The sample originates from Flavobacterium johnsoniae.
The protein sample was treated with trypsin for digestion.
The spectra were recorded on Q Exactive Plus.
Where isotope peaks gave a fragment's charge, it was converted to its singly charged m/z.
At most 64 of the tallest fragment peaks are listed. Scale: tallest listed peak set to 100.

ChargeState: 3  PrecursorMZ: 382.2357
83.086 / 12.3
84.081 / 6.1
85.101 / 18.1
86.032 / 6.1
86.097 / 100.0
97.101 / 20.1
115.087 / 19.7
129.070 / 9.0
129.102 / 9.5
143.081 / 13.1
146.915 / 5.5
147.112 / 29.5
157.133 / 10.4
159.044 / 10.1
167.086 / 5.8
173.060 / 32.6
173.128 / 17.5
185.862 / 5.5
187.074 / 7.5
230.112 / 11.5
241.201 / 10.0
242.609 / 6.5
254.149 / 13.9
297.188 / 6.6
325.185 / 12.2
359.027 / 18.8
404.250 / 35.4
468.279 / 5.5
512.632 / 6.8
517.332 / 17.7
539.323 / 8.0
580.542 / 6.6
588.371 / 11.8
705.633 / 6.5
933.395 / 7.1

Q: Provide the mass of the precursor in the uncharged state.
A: 1143.685 Da, calculated as (m/z − 1.00728) × 3.

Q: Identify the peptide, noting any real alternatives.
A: AASLLTAISAVK [high]

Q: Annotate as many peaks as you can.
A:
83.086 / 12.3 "?"
84.081 / 6.1 "imm. K-NH3"
85.101 / 18.1 "?"
86.032 / 6.1 "?"
86.097 / 100.0 "imm. L/I"
97.101 / 20.1 "?"
115.087 / 19.7 "a(2)"
129.070 / 9.0 "?"
129.102 / 9.5 "y(1)-H2O"
143.081 / 13.1 "b(2)"
146.915 / 5.5 "?"
147.112 / 29.5 "y(1)"
157.133 / 10.4 "?"
159.044 / 10.1 "?"
167.086 / 5.8 "?"
173.060 / 32.6 "?"
173.128 / 17.5 "?"
185.862 / 5.5 "?"
187.074 / 7.5 "?"
230.112 / 11.5 "b(3)"
241.201 / 10.0 "?"
242.609 / 6.5 "?"
254.149 / 13.9 "?"
297.188 / 6.6 "?"
325.185 / 12.2 "b(4)-H2O"
359.027 / 18.8 "?"
404.250 / 35.4 "y(4)"
468.279 / 5.5 "?"
512.632 / 6.8 "?"
517.332 / 17.7 "y(5)"
539.323 / 8.0 "b(6)-H2O"
580.542 / 6.6 "?"
588.371 / 11.8 "y(6)"
705.633 / 6.5 "?"
933.395 / 7.1 "?"

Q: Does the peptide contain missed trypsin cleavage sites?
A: Zero missed sites.

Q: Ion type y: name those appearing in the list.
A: y1, y4, y5 and y6.

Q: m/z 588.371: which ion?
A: The peak at m/z 588.371 belongs to y(6), i.e. the last 6 residues (AISAVK), charge 1+.

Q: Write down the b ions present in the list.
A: b2 and b3.